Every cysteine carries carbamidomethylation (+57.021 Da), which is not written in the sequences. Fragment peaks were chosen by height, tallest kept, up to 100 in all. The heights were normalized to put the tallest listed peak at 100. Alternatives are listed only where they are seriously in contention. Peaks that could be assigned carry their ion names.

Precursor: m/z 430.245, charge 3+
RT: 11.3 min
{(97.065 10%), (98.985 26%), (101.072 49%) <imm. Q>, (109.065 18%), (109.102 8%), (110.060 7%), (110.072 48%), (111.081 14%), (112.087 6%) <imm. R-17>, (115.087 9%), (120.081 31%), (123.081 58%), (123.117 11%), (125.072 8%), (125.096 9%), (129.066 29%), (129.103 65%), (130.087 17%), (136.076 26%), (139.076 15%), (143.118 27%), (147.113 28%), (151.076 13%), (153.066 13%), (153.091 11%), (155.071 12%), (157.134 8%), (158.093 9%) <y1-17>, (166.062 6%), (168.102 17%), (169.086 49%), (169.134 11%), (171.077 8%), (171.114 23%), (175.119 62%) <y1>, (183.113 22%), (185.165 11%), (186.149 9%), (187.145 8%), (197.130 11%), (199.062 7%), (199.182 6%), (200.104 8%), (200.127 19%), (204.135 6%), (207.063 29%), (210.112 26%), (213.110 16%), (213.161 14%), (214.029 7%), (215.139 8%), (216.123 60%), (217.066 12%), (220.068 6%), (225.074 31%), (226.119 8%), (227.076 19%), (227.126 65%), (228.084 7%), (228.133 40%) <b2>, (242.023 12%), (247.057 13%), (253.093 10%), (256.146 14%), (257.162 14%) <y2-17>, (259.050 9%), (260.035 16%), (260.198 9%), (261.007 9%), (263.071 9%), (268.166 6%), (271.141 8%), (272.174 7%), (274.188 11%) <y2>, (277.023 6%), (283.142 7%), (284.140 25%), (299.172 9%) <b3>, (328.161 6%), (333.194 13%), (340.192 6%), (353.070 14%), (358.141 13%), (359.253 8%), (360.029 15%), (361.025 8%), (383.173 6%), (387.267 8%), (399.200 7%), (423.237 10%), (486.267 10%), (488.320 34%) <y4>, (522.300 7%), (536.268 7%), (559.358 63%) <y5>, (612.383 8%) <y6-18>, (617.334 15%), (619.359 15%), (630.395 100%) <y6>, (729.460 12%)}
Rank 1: VQAGM(ox)RAATLVR - 99%
Formula: C53H97N19O16S | Monoisotopic mass: 1287.7081 Da | Bonds covered: 7 of 11 | From protein: Putative Response regulator receiver modulated Serine phosphatase (NITMOv2_2126, A0A0K2GC68) | Protein positions: 130-141 | Species: Nitrospira moscoviensis | Measured neutral mass: 1287.713 Da

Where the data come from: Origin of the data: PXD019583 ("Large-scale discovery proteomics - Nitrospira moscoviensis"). The sample under study is from Nitrospira moscoviensis. Sample conditions: strain: M-1; genome: NZ_CP011801.1; material: cells; medium: NOB mineral salts medium with nitrite; setting: membrane bioreactor, steady state; extract: membrane protein fraction (DDM solubilised). Cleavage enzyme: trypsin. Recorded on Q Exactive.